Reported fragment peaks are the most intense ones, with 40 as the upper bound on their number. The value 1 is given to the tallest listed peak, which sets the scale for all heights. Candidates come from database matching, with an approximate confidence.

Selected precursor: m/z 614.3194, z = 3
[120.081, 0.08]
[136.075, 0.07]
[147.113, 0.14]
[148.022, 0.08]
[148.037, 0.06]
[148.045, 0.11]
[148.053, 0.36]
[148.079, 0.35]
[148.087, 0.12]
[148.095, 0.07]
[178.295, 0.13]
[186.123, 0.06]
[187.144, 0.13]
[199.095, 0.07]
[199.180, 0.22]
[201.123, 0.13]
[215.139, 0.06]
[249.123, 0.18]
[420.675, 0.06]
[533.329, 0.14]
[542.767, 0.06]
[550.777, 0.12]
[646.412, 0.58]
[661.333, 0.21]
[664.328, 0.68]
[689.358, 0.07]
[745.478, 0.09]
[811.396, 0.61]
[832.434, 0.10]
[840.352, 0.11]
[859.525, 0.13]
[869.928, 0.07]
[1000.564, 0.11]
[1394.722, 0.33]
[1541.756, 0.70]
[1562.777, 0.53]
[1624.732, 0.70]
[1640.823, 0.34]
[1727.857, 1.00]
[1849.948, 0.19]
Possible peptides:
1. ISVM(ox)GGEQAANVLATITK + a sodium ion in place of a proton (+21.982 Da) (site open) [90%]
Protein's organism: Homo sapiens | Measured neutral mass: 1839.936 Da
Annotation:
[120.081, 0.08] ?
[136.075, 0.07] ?
[147.113, 0.14] y1+
[148.022, 0.08] ?
[148.037, 0.06] ?
[148.045, 0.11] ?
[148.053, 0.36] ?
[148.079, 0.35] ?
[148.087, 0.12] ?
[148.095, 0.07] ?
[178.295, 0.13] ?
[186.123, 0.06] ?
[187.144, 0.13] int(TI-CO)
[199.095, 0.07] ?
[199.180, 0.22] ?
[201.123, 0.13] b2+
[215.139, 0.06] int(TI)
[249.123, 0.18] ?
[420.675, 0.06] ?
[533.329, 0.14] y5+
[542.767, 0.06] ?
[550.777, 0.12] ?
[646.412, 0.58] y6+
[661.333, 0.21] ?
[664.328, 0.68] ?
[689.358, 0.07] y14-NH3++
[745.478, 0.09] y7+
[811.396, 0.61] ?
[832.434, 0.10] ?
[840.352, 0.11] b8+
[859.525, 0.13] y8+
[869.928, 0.07] ?
[1000.564, 0.11] ?
[1394.722, 0.33] y14+
[1541.756, 0.70] y15+
[1562.777, 0.53] ?
[1624.732, 0.70] ?
[1640.823, 0.34] y16+
[1727.857, 1.00] y17+
[1849.948, 0.19] ?

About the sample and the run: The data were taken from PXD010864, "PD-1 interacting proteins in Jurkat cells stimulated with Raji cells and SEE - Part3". The analysed material came from Homo sapiens. Conditions of this sample: strain: Jurkat T cells with Raji B cells; material: cell lysate; extract: Strep-Tactin affinity purification of PD-1 complexes. The digesting enzyme was trypsin. Which instrument? Orbitrap Fusion Lumos. Note that fragments of known charge are reported as if singly charged.